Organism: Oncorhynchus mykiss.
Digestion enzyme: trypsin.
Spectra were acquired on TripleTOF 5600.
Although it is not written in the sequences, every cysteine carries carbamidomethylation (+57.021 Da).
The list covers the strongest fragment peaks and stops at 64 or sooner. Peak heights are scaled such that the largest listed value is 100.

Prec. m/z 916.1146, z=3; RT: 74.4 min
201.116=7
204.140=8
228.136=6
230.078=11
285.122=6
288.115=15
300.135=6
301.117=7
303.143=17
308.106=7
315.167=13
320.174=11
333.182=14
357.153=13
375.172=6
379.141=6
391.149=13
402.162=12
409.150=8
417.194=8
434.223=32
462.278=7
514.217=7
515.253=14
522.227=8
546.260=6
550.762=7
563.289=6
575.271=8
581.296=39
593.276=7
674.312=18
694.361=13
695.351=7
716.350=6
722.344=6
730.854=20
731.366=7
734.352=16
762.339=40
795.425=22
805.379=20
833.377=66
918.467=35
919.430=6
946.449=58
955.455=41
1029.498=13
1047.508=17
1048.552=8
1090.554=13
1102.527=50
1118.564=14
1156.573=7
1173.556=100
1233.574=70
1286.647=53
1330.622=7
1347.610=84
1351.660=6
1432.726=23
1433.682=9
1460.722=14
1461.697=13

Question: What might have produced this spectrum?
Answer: YRPESEAITADNIIAFCTLFTEGK, probability 0.99

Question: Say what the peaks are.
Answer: 228.136 internal-NI, 230.078 internal-DN, 303.143 b2-NH3, 308.106 internal-FC, 315.167 y3-H2O, 320.174 b2, 333.182 y3, 375.172 internal-CTL, 379.141 internal-AFC, 402.162 internal-TADN, 417.194 b7++, 434.223 y4, 514.217 internal-PESEA, 515.253 b9-H2O++, 546.260 b4, 550.762 b10-H2O++, 563.289 y5-H2O, 581.296 y5, 674.312 b12++, 722.344 b13-NH3++, 730.854 b13++, 762.339 b6, 795.425 y7, 805.379 a7, 833.377 b7, 918.467 a8, 946.449 b8, 955.455 y8, 1029.498 b9-H2O, 1047.508 b9, 1090.554 a10, 1102.527 y9, 1118.564 b10, 1156.573 y21-H2O++, 1173.556 y10, 1233.574 b11, 1286.647 y11, 1347.610 b12, 1460.722 b13